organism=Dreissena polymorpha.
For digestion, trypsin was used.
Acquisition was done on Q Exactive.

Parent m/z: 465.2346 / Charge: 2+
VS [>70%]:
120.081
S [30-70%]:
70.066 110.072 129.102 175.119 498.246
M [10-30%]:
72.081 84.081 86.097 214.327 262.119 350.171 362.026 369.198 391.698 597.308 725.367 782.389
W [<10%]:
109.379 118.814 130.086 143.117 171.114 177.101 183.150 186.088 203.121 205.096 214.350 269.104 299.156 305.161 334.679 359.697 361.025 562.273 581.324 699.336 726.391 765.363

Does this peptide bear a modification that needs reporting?
Modifications to report: none.

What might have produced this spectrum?
FGGAVEHGR
P(correct): 0.99

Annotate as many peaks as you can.
immonium V	72.081
immonium H	110.072
immonium F	120.081
internal-AV-28	143.117
internal-AV	171.114
y1	175.119
a2	177.101
internal-GGA	186.088
b2	205.096
b3	262.119
y5^2	299.156
y6^2	334.679
y3	369.198
y8^2	391.698
y4	498.246
y5	597.308
y7	725.367
y8-17	765.363
y8	782.389